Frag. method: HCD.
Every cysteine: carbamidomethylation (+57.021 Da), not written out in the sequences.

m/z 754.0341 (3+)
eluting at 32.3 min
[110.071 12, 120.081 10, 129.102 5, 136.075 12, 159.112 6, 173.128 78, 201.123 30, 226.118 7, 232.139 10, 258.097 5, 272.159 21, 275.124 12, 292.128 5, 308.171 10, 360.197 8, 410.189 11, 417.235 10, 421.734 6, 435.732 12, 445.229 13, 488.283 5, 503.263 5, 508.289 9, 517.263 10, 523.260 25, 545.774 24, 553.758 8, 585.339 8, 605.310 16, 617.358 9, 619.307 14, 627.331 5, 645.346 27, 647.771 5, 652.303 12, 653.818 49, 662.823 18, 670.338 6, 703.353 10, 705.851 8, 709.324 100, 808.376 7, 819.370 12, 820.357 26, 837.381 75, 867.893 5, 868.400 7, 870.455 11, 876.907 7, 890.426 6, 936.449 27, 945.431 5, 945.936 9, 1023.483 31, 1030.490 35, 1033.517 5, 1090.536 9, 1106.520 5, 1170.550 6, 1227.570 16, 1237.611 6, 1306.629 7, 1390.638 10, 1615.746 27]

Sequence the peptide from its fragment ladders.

In neutral form, the 3+ precursor at m/z 754.0341 has a mass of 2259.080 Da.

Start at 19.018 (water plus a proton) and follow the y series from the C-terminus:
y2 232.139: +213.121 = a gap that could be G + R, or N + V
y3 360.197: +128.058 = Q
y4 523.260: +163.063 = Y
y5 652.303: +129.043 = E
y6 709.324: +57.021 = G
y7 837.381: +128.057 = Q
y8 936.449: +99.068 = V
y9 1023.483: +87.034 = S
y10 1170.550: +147.067 = F
y11 1227.570: +57.020 = G
y12 1390.638: +163.068 = Y
y14 1615.746: +225.108 = a gap that could be P + Q
The whole peptide (MH+) lies 644.34 above the last y ion, matching residues not identified by this step

Beginning at a proton (1.007), read the b ions from the N-terminus:
b2 201.123: +200.116 = a gap that could be L/I + S, or T + V
b3 272.159: +71.036 = A
b5 508.289: +236.130 = a gap that could be H + V
b6 645.346: +137.057 = H
b8 870.455: +225.109 = a gap that could be P + Q
b9 1033.517: +163.062 = Y
b10 1090.536: +57.019 = G
b11 1237.611: +147.075 = F

Putting the steps together: <gap 200.116>A<gap 236.130>H<gap 225.109>YGFSVQGEYQ<gap 213.121>. This is not a full sequence.

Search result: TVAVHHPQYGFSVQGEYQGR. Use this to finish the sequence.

The gap of 200.116 is TV, calculated 200.116.
The gap of 236.130 is VH, calculated 236.127.
The gap of 225.109 is PQ, calculated 225.111.
The gap of 213.121 is GR, calculated 213.123.
Total: 2259.082 Da calculated, 2259.080 Da from the precursor.

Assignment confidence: 99%
Fragment annotation: 110.071 = immonium H | 120.081 = immonium F | 136.075 = immonium Y | 173.128 = a2 | 201.123 = b2 | 226.118 = int(PQ) | 232.139 = y2 | 272.159 = b3 | 275.124 = int(HH) | 292.128 = int(QY) | 308.171 = int(AVH) | 360.197 = y3 | 410.189 = y7-H2O++ | 435.732 = b8++ | 445.229 = int(AVHH) | 508.289 = b5 | 517.263 = b9++ | 523.260 = y4 | 545.774 = b10++ | 619.307 = b11++ | 627.331 = b6-H2O | 645.346 = b6 | 652.303 = y5 | 653.818 = b12-H2O++ | 662.823 = b12++ | 703.353 = b13-H2O++ | 709.324 = y6 | 808.376 = y14++ | 819.370 = y7-H2O | 820.357 = y7-NH3 | 837.381 = y7 | 867.893 = y15-H2O++ | 868.400 = y15-NH3++ | 870.455 = b8 | 876.907 = y15++ | 936.449 = y8 | 945.431 = y16++ | 945.936 = y16++ 13C | 1023.483 = y9 | 1030.490 = y18++ | 1033.517 = b9 | 1090.536 = b10 | 1170.550 = y10 | 1227.570 = y11 | 1237.611 = b11 | 1306.629 = b12-H2O | 1390.638 = y12 | 1615.746 = y14